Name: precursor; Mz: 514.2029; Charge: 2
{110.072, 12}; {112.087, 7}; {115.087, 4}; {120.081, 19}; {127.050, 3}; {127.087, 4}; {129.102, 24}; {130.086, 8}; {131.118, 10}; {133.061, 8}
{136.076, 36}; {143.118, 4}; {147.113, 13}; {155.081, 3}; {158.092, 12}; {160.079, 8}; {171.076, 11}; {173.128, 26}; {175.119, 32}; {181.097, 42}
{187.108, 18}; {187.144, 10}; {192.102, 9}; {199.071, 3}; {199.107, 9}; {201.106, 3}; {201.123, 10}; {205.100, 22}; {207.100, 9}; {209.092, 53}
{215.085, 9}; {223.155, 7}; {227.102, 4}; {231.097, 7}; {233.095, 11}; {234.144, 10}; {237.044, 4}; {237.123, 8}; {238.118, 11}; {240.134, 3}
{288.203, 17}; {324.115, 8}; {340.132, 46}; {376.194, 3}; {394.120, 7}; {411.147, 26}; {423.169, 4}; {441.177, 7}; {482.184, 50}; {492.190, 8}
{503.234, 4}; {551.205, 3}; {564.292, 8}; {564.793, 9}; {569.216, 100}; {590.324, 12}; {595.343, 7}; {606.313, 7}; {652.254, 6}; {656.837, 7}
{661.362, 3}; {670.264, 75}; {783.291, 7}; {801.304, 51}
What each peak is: y1 +R = 175.119, y2 +C(mmts) = 324.115, y3 +S = 411.147, y4 +A = 482.184, y5 +S = 569.216, y6 +T = 670.264, y7 +M = 801.304, b2 +EP = 227.102, y1-NH3 = 158.092, y3-NH3 = 394.120, y5-H2O = 551.205, y6-H2O = 652.254, y7-H2O = 783.291, b2-H2O = 209.092, b3-H2O = 340.132, b4-H2O = 441.177, a2 = 199.107, int MT-CO = 205.100, int MT-H2O = 215.085, int MT = 233.095, imm(R-NH3) = 112.087
Plausible peptides:
  EPMTSASC(mmts)R | secure
Calculated mass: 1026.3933 Da | Protein's organism: Homo sapiens

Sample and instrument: The study's record names Caenorhabditis elegans and Homo sapiens. Experimental condition: strain: HEK293; material: cells; genotype: HA::AdipoR2 stable expression; extract: anti-HA immunoprecipitate; method: Q Exactive HF, HCD. Protease: trypsin. Fragmentation used: HCD.